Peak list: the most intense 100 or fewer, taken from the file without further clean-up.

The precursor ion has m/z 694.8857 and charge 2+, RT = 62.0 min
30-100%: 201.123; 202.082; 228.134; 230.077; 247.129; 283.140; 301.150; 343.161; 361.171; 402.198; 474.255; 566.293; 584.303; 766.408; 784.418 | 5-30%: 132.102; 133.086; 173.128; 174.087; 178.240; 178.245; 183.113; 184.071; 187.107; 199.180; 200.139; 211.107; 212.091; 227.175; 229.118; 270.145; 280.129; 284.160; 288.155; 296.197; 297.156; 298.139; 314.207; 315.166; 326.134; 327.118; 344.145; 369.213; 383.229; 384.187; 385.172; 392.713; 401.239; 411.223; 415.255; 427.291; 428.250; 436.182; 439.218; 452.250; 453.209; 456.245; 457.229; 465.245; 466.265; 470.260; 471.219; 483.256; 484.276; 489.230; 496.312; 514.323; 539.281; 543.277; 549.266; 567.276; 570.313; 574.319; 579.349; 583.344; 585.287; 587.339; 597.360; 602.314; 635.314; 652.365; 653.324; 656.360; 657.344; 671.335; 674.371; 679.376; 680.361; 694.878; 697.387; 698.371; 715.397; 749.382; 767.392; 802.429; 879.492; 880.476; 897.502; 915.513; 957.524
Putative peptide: NSVTSLLSIINDL [high]
Modifications: none; Calculated mass: 1387.7559 Da; Precursor mass error: +0.7 ppm; Matched intensity: 66%; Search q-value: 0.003; From protein: Laminin subunit gamma-1 (LAMC1, P11047); Observed mass: 1387.757 Da; Peptide ends: one end was not made by the enzyme
Peak identities:
ion	m/z
y1	132.102
internal VT-CO	173.128
a2	174.087
internal VT-H2O	183.113
b2-H2O	184.071
internal SV	187.107
internal LL-CO	199.180
internal IN-CO	200.139
internal VT	201.123
b2	202.082
internal LL	227.175
internal IN	228.134
y2-H2O	229.118
internal ND	230.077
y2	247.129
internal SVT-H2O	270.145
b3-H2O	283.140
internal SVT	288.155
internal SLL-H2O	296.197
b3	301.150
internal SLL	314.207
y3-H2O	343.161
y3-NH3	344.145
y3	361.171
b4-H2O	384.187
b4-NH3	385.172
internal VTSL	401.239
b4	402.198
internal TSLL	415.255
internal LLSI	427.291
internal SIIN	428.250
y4-H2O	456.245
y4-NH3	457.229
b5-H2O	471.219
y4	474.255
b5	489.230
y5-NH3	570.313
a6	574.319
b6-H2O	584.303
b6-NH3	585.287
y5	587.339
b6	602.314
y6-H2O	656.360
y6-NH3	657.344
y6	674.371
b7-H2O	697.387
b7-NH3	698.371
b7	715.397
b8-H2O	784.418
b8	802.429
b9-H2O	897.502
b9	915.513

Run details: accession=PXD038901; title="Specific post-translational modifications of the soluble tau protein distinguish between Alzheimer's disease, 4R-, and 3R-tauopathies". Source species: Homo sapiens. Recorded for this sample: material: post mortem brain cortex. Cleavage enzyme: trypsin. MS2 spectra: HCD, acquired on Orbitrap Fusion Lumos.